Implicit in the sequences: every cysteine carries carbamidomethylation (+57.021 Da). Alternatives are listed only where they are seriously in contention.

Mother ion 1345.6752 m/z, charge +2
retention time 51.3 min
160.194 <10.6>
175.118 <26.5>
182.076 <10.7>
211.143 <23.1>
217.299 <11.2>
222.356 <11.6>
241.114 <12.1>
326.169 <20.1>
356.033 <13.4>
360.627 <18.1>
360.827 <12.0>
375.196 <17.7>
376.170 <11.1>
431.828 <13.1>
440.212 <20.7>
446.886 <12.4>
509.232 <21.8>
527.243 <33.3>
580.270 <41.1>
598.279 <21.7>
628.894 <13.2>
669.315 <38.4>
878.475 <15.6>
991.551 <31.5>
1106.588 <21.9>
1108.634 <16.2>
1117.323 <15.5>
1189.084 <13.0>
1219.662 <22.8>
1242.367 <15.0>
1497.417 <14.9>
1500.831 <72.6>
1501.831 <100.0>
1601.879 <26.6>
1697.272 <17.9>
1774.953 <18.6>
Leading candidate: [Delta:H(2)C(2)]-IADNSAAM[Oxidation]TTATPAIIDINYILAER
P(correct): 90%
Close rivals: none in contention
PTMs: an acetaldehyde adduct on the N-terminus and oxidation on M8; Backbone bonds with an ion: 13 of 24; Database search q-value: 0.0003; Neutral mass: 2689.336 Da; Stretches of unproven order: I1-A2, M8-A11, P13-I15, I16-D17, N19-L22, A23-E24
Labelled peaks:
175.12 → y1
211.14 → b2
326.17 → b3
375.20 → y3
440.21 → b4
509.23 → b5-18
527.24 → b5
580.27 → b6-18
598.28 → b6
669.32 → b7
878.48 → y7
991.55 → y8
1219.66 → y10
1500.83 → y13
1501.83 → y13 isotope
1601.88 → y14

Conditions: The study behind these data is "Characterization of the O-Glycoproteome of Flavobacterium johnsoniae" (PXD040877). Organism: Flavobacterium johnsoniae UW101. Sample conditions: strain: UW101; material: soluble fraction; extract: SDS-PAGE gel bands, trypsin digest. Enzyme: trypsin. Spectra from Orbitrap Fusion Lumos.